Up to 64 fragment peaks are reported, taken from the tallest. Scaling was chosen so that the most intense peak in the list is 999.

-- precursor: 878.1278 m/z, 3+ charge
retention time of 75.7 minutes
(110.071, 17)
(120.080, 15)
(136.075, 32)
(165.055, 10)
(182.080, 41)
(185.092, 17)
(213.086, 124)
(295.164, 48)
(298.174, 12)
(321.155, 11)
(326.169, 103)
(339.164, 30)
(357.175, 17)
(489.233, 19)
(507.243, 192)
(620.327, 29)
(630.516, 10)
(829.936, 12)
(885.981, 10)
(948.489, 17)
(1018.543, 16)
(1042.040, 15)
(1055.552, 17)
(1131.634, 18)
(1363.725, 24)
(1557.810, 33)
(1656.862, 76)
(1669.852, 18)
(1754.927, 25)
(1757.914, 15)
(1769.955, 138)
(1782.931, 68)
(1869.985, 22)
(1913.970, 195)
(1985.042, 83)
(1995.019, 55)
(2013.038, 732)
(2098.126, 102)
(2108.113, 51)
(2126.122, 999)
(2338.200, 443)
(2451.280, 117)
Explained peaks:
120.08	immonium F
136.08	immonium Y
182.08	y1
185.09	int(PD-CO)
213.09	int(PD)
295.16	y2
326.17	int(IPD)
339.16	b4-H2O
357.18	b4
489.23	y4-H2O
507.24	y4
620.33	y5
948.49	b17-H2O++
1669.85	b15
1754.93	a16
1782.93	b16
1913.97	b17
1985.04	a18
1995.02	b18-H2O
2013.04	b18
2098.13	a19
2108.11	b19-H2O
2126.12	b19
2338.20	b21
2451.28	b22
Possible peptides:
* GPTTPEADKIFLERNIMVIPDLY, probability 0.90
Mods: none | Molecular formula: C120H190N28O36S | Calculated monoisotopic mass: 2631.3618 Da | Precursor mass error: -0.1 ppm | Explained intensity: 89% | Protein's organism: Bos taurus | Precursor neutral mass: 2631.362 Da

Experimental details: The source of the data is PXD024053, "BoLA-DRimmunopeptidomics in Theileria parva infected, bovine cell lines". Taxonomy: Bos taurus. No protease was used to prepare these peptides.